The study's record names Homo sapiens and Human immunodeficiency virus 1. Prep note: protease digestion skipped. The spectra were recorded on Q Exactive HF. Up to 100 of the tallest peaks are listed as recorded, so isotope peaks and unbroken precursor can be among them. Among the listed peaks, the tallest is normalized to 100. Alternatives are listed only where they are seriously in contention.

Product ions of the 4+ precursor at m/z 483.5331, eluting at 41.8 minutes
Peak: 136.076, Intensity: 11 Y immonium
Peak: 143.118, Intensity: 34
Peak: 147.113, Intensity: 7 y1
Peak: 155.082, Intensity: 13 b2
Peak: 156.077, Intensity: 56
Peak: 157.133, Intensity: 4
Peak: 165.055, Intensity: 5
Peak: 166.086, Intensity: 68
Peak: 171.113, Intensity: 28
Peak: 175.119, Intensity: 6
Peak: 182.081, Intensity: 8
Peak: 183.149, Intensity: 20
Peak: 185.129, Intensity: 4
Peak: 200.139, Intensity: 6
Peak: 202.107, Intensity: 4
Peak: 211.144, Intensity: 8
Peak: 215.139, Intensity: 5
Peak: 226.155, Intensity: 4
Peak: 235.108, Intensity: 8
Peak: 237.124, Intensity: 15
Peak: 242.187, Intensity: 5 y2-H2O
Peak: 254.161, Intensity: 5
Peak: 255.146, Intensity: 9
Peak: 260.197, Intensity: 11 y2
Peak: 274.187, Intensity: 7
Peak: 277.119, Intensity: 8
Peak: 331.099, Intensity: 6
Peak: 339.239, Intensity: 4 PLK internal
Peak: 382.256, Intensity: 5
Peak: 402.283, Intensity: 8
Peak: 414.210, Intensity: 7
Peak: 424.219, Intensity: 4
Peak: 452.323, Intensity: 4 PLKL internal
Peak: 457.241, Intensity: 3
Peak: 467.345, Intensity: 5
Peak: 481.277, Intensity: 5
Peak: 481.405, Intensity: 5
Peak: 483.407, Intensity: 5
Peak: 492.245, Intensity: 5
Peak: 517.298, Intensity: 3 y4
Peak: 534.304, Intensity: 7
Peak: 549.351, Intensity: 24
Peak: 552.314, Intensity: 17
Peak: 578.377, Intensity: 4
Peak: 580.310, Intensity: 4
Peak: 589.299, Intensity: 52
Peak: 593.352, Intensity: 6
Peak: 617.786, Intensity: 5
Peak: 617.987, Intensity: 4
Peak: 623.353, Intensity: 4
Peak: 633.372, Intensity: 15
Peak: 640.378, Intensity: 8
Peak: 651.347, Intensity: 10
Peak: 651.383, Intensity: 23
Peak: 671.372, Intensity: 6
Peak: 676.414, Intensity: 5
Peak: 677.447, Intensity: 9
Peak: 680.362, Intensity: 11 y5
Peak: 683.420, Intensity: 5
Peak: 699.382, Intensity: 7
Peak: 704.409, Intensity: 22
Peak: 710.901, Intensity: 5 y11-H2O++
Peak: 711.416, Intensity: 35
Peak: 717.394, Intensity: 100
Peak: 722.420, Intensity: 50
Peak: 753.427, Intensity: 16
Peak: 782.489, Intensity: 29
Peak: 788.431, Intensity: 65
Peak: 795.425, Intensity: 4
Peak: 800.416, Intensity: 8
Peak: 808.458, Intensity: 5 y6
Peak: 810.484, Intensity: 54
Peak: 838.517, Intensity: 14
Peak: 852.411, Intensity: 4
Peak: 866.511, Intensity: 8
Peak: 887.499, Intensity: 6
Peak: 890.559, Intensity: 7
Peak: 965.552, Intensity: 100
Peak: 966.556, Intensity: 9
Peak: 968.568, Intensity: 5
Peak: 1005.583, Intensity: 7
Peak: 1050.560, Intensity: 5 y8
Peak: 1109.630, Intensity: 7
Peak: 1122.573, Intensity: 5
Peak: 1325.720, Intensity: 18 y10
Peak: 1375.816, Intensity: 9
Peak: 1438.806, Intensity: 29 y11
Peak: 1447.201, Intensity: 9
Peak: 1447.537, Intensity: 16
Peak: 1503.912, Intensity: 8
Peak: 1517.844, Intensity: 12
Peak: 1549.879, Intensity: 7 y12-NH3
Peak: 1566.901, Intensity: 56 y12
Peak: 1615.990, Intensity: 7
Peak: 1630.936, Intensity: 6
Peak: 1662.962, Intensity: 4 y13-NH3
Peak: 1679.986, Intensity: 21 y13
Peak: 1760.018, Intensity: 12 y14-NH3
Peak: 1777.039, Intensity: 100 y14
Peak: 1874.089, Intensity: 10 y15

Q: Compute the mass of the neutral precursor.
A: 1930.103 Da, obtained as 4 × (m/z − 1.00728).

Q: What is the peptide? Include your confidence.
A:
1. GPPLKLFKNQKYQELK, probability 99%
Probably mixed in: RAADLLAVH, 2+, precursor 483.28. Ions: y1 156.077, y2 255.146, b4 414.210, b6 640.378, b7 711.416, b8 810.484